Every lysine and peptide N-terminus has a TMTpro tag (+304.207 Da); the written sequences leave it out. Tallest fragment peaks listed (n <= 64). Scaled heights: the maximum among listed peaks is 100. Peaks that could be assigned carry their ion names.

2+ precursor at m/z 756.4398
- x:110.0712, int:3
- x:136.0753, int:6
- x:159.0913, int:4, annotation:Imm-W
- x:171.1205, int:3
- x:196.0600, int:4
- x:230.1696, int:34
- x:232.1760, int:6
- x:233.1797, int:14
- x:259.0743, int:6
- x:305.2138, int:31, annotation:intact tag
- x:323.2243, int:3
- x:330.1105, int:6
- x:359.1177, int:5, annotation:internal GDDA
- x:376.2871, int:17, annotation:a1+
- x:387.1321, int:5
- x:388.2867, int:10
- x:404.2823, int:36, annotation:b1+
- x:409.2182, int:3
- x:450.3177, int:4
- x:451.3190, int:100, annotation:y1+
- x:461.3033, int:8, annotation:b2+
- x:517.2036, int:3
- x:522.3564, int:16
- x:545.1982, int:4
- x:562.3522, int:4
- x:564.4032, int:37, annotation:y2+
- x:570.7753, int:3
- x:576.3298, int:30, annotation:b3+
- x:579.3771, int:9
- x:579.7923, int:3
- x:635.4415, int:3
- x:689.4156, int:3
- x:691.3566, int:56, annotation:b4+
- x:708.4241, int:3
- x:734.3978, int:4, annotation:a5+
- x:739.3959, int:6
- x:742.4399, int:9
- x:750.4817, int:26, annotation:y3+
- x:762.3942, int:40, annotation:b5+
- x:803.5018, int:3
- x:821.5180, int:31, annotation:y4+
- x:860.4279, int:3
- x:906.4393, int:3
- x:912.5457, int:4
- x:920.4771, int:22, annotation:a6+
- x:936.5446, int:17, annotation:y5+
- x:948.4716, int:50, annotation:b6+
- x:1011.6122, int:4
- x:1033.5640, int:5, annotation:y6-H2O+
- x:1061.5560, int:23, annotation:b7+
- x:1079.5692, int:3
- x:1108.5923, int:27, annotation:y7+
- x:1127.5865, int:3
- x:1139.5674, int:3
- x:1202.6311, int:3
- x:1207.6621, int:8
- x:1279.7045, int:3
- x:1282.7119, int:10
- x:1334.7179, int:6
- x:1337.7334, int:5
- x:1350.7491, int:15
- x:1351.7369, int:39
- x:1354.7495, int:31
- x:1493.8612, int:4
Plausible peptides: {"VGDDAWIK": "confident"}
Chemical formula: C57[13C]14H112N12[15N]4O19
Theoretical neutral mass: 1510.8641 Da
Precursor error: +0.6 ppm
Share of listed intensity explained: 64%

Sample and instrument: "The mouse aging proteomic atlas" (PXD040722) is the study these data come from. This one is from Mus musculus. Conditions of this sample: strain: C57BL/6J; genotype: wild type; mixed in run: ages 6, 15, 24 and 30 months. The digestion used trypsin. The instrument in this experiment was Orbitrap Fusion Lumos.